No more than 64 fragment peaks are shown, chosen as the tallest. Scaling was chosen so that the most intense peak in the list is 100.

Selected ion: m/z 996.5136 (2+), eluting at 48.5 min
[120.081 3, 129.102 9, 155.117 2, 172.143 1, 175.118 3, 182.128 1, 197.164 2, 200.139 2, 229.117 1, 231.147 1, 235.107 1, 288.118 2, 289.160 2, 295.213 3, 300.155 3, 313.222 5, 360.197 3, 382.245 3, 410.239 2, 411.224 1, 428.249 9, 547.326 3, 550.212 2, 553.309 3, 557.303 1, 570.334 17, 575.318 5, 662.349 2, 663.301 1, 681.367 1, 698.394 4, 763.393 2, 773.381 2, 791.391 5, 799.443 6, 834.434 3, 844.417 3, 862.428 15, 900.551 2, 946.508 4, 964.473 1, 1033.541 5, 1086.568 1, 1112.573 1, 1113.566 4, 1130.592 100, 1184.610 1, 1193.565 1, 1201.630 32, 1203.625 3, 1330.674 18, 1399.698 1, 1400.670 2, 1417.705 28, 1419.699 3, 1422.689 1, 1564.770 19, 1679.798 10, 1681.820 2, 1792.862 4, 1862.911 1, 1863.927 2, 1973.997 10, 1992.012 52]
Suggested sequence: KALDFSEAPSFTQPLANR - 99%
PTMs: none
Molecular formula: C89H138N24O28
Calculated monoisotopic mass: 1991.0112 Da
Mass error: +0.7 ppm
Explained intensity: 89%
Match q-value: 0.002
From protein: Myosin-binding protein C, cardiac-type (Mybpc3, O70468)
Peptide ends: one end was not made by the enzyme
Stretches of unproven order: P14-L15
Peak labels:
imm. F 120.081
a(2) 172.143
y(1) 175.118
b(2)-18 182.128
b(2) 200.139
int(LD) 229.117
int(FS) 235.107
int(SEA) 288.118
y(2) 289.160
b(3)-18 295.213
int(ALD) 300.155
b(3) 313.222
y(3) 360.197
b(4)-18 410.239
b(4)-17 411.224
b(4) 428.249
a(5) 547.326
y(5)-17 553.309
b(5)-18 557.303
y(5) 570.334
b(5) 575.318
b(6) 662.349
y(6)-17 681.367
y(6) 698.394
a(7) 763.393
b(7)-18 773.381
b(7) 791.391
y(7) 799.443
a(8) 834.434
b(8)-18 844.417
b(8) 862.428
y(8) 946.508
y(9) 1033.541
y(10)-18 1112.573
y(10)-17 1113.566
y(10) 1130.592
y(11)-17 1184.610
y(11) 1201.630
y(12) 1330.674
y(13)-18 1399.698
y(13)-17 1400.670
y(13) 1417.705
b(13) 1422.689
y(14) 1564.770
y(15) 1679.798
y(17) 1863.927
p 1992.012

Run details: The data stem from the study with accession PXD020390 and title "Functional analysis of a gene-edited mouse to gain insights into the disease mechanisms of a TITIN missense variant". Sample species: Mus musculus. Heart proteins fractionated into myofilament and cytoplasmic fractions; digestion on S-Trap 96-well plates following the manufacturer's protocol; LC-MS/MS on a Q Exactive. Recorded for this sample: material: heart. Protease used: trypsin. Measured on Q Exactive.